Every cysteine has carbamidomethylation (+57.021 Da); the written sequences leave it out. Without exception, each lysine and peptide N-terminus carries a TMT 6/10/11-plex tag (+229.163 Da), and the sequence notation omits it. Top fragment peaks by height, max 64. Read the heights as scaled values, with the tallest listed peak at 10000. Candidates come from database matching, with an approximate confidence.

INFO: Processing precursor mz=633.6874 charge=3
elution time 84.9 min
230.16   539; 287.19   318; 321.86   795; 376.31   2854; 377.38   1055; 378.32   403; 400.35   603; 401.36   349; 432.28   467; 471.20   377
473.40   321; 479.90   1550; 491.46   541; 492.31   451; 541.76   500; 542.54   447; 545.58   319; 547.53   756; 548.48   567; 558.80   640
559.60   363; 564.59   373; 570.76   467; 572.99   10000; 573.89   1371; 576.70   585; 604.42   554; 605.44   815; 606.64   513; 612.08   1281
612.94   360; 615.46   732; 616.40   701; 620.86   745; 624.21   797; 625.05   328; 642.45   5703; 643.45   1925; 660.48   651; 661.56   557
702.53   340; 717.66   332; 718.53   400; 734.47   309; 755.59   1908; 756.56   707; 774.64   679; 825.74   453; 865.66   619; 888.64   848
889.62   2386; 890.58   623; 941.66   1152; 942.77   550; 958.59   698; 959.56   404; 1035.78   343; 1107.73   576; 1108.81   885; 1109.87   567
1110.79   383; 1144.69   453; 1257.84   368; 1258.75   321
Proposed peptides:
- ALQCQQWLPLSLGR [99%]
Formula: C82[13C]4H140N23[15N]O22S; Explained intensity: 46%; Neutral mass: 1898.040 Da
Fragment assignments: {"432.28": "y4", "479.90": "b6++", "545.58": "y5", "572.99": "b7++", "642.45": "y6", "643.45": "y6 isotope", "702.53": "b4", "755.59": "y7", "756.56": "y7 isotope", "941.66": "y8", "942.77": "y8 isotope", "958.59": "b6", "959.56": "b6 isotope", "1144.69": "b7", "1257.84": "b8", "1258.75": "b8 isotope"}

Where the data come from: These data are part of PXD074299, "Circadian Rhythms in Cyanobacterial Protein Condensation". The sample was prepared from Synechococcus elongatus PCC 7942 = FACHB-805. The peptides result from digestion with trypsin. The peptide ions were fragmented by CID; the mass spectrometer was Orbitrap Fusion Lumos. The fragment scans are low resolution (about ±0.5 m/z).